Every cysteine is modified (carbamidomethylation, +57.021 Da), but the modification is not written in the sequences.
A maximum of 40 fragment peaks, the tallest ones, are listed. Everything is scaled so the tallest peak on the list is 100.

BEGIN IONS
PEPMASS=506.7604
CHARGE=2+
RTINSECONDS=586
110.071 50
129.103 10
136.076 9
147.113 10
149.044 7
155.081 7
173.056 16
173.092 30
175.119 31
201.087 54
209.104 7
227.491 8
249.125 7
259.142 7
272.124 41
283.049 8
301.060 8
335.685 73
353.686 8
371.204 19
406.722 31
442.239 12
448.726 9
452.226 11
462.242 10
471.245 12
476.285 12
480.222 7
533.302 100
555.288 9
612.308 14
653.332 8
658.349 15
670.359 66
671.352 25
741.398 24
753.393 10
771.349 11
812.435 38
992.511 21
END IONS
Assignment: AEAAHGTVTR (confident)
Modified residues: none; Formula: C41H69N15O15; Intensity explained: 74%; Bond coverage: 7 of 9; Precursor neutral mass: 1011.506 Da; Termini: one end was not made by the enzyme; Order not fixed by the main ion series: T7-T9
Interpreted peaks: 110.071 immonium H, 173.092 a2, 175.119 y1, 201.087 b2, 209.104 AH internal, 259.142 y2-17, 272.124 b3, 335.685 y6^2+, 371.204 y7^2+, 406.722 y8^2+, 452.226 a5, 462.242 y9-18^2+, 471.245 y9^2+, 476.285 y4, 480.222 b5, 533.302 y5, 653.332 y6-17, 670.359 y6, 741.398 y7, 812.435 y8

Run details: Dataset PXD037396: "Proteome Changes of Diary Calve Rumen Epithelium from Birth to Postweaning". In terms of species, the sample is from Bos taurus. Experimental condition: strain: Holstein; material: rumen epithelium. For digestion, trypsin was used. The instrument in this experiment was Q Exactive HF; ions were fragmented by HCD.